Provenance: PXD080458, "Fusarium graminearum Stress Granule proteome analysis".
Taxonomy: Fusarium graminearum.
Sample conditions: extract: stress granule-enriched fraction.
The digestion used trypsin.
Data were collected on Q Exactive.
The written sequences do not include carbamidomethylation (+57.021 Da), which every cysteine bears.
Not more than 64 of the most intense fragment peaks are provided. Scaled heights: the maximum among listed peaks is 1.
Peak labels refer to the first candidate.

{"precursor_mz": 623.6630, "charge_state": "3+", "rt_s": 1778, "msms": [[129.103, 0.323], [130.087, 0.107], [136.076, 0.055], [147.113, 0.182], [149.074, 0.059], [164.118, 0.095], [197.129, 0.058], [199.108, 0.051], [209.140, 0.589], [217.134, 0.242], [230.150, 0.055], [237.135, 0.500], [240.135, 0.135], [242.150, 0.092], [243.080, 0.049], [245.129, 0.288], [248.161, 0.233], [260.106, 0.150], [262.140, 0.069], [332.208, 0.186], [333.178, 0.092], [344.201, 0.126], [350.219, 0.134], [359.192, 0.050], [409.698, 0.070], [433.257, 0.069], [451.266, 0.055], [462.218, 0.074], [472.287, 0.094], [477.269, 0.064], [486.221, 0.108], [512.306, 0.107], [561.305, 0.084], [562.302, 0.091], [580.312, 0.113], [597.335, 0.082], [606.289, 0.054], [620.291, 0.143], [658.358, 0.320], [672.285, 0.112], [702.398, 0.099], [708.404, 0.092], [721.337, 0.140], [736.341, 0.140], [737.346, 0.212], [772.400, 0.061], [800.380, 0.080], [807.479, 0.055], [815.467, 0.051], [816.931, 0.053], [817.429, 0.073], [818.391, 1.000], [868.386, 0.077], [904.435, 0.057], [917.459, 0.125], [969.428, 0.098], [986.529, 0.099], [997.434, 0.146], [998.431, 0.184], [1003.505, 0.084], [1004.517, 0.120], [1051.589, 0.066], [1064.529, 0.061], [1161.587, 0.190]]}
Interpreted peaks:
ion	m/z
y1	147.113
y2	262.140
y3	333.178
y4	462.218
y6	620.291
y7	721.337
y8	818.391
y8^2	409.698
y9	917.459
y10	1064.529
y11	1161.587
y15^2	816.931
b2	237.135
b3	350.219
b4	451.266
b5	580.312
b6	708.404
b9	1051.589
y1-H2O	129.103
y1-NH3	130.087
y8-H2O	800.380
b3-H2O	332.208
b4-H2O	433.257
b4-H2O^2	217.134
b5-H2O	562.302
a2	209.140
VP internal	197.129
PT internal	199.108
PF internal	245.129
TEK internal	359.192
PTSAE internal	486.221
y15^2+i	817.429
What it could be:
  HVLTEKPFVPTSAEADK	99%
Precursor mass error: -0.4 ppm
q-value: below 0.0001
Species: Gibberella zeae
Residues the ladder does not order: H1-V2, S12-A13